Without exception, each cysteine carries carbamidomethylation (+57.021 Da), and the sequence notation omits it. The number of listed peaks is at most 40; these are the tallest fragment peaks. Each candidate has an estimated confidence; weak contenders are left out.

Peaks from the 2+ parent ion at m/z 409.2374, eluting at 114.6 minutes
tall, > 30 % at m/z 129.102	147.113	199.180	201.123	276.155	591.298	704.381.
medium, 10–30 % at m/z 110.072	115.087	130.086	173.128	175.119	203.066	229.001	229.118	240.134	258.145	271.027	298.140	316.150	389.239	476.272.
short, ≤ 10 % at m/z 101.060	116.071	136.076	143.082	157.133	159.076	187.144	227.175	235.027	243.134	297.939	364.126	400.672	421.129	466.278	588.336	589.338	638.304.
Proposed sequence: LIDSIEK, 0.95
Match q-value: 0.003; Precursor neutral mass: 816.460 Da; Residues the ladder does not order: none
Fragment matches: 199.180 [a2] | 591.298 [y5] | 129.102 [y1-H2O] | 147.113 [y1] | 201.123 [int SI] | 704.381 [y6] | 276.155 [y2] | 258.145 [y2-H2O] | 173.128 [int SI-CO] | 130.086 [y1-NH3] | 298.140 [int IDS-H2O] | 476.272 [y4] | 316.150 [int IDS] | 229.118 [int ID] | 389.239 [y3] | 203.066 [int DS] | 227.175 [b2] | 243.134 [int IE]

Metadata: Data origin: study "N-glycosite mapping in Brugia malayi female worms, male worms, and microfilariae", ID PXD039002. The sample originates from Brugia malayi. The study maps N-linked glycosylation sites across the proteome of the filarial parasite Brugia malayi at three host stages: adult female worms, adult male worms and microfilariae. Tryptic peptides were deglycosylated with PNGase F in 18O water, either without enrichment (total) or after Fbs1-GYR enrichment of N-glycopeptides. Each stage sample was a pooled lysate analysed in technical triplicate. Conditions of this sample: material: whole worms; time: adult male; treatment: PNGase F deglycosylation in 18O water; extract: total tryptic peptides (no enrichment). Cleavage enzyme: trypsin. Data acquired on Q Exactive.